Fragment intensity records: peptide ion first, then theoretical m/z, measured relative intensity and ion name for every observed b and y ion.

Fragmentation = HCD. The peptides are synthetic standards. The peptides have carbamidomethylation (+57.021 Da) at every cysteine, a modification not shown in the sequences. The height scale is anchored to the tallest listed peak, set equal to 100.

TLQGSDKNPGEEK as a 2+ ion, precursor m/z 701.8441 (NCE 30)
147.113 = 25.8 "y(1)"
215.139 = 41.7 "b(2)"
276.155 = 30.5 "y(2)"
343.198 = 7.6 "b(3)"
559.272 = 70.0 "y(5)"
594.778 = 100.0 "y(11)(2+)"
651.320 = 31.8 "y(12)(2+)"
673.315 = 22.1 "y(6)"
730.373 = 7.2 "b(7)"
801.410 = 17.0 "y(7)"
844.416 = 32.2 "b(8)"
916.437 = 6.3 "y(8)"
1003.469 = 17.1 "y(9)"
1060.491 = 78.6 "y(10)"
1127.533 = 15.3 "b(11)"
1188.549 = 22.0 "y(11)"

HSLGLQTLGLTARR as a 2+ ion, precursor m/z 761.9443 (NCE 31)
175.119 = 100.0 "y(1)"
225.098 = 75.8 "b(2)"
338.182 = 14.2 "b(3)"
395.204 = 11.3 "b(4)"
508.288 = 18.9 "b(5)"
593.357 = 10.9 "y(11)(2+)"
636.346 = 17.8 "b(6)"
649.899 = 28.2 "y(12)(2+)"
673.410 = 11.6 "y(6)"
674.888 = 14.8 "b(13)(2+)"
693.415 = 47.5 "y(13)(2+)"
737.394 = 8.1 "b(7)"
786.494 = 9.1 "y(7)"
850.478 = 8.0 "b(8)"
887.542 = 11.1 "y(8)"
1015.601 = 12.4 "y(9)"
1128.685 = 7.0 "y(10)"
1185.706 = 10.0 "y(11)"
1298.790 = 8.9 "y(12)"
1348.770 = 48.7 "b(13)"
1385.822 = 8.5 "y(13)"

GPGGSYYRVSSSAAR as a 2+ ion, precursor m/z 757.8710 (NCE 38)
155.081 = 28.6 "b(2)"
175.119 = 100.0 "y(1)"
212.103 = 25.0 "b(3)"
246.156 = 6.2 "y(2)"
269.124 = 13.2 "b(4)"
317.193 = 4.7 "y(3)"
356.156 = 8.5 "b(5)"
404.225 = 7.0 "y(4)"
491.257 = 10.0 "y(5)"
498.765 = 2.9 "y(9)(2+)"
519.220 = 1.8 "b(6)"
578.289 = 30.9 "y(6)"
580.296 = 5.2 "y(10)(2+)"
623.812 = 2.3 "y(11)(2+)"
652.323 = 3.0 "y(12)(2+)"
677.358 = 41.9 "y(7)"
729.360 = 7.8 "y(14)(2+)"
838.384 = 9.3 "b(8)"
937.453 = 2.8 "b(9)"
1024.485 = 2.4 "b(10)"
1111.517 = 2.5 "b(11)"
1198.549 = 6.1 "b(12)"
1269.586 = 12.0 "b(13)"
1340.623 = 12.8 "b(14)"

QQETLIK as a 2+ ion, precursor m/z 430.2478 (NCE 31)
147.113 = 100.0 "y(1)"
260.197 = 24.2 "y(2)"
373.281 = 9.1 "y(3)"
474.329 = 14.3 "y(4)"
603.371 = 17.7 "y(5)"
731.430 = 3.4 "y(6)"